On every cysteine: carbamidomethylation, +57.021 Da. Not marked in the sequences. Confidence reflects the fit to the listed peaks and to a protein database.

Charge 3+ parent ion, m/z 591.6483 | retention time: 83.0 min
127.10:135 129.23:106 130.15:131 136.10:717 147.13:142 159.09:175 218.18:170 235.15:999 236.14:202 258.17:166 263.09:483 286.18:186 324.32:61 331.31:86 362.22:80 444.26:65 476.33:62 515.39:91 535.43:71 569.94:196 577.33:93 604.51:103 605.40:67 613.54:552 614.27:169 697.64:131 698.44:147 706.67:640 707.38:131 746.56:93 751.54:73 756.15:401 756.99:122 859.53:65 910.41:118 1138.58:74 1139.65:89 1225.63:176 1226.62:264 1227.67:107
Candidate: YVVWSSDANHVALLAK [confident, 99%]
Modifications: none
Elemental formula: C82H125N21O23
Error: -1.5 ppm
Bonds covered: 11 of 15
Organism: Danio rerio
Fragment matches: {"147.13": "y1", "218.18": "y2", "331.31": "y3", "444.26": "y4", "515.39": "y5", "258.17": "y5^2", "614.27": "y6", "751.54": "y7", "1138.58": "y11", "569.94": "y11^2", "1225.63": "y12", "613.54": "y12^2", "706.67": "y13^2", "756.15": "y14^2", "263.09": "b2", "362.22": "b3", "130.15": "y1-17", "604.51": "y12-18^2", "235.15": "a2", "136.10": "Imm-Y", "159.09": "Imm-W"}

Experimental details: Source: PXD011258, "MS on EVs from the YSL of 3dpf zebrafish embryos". The sample analysed here came from Danio rerio. Sample details: material: extracellular vesicles. Enzymatic digestion was performed using trypsin. The fragmentation method was HCD, and the measurements were made on LTQ Orbitrap. Expect fragment mass errors of up to 0.5 m/z.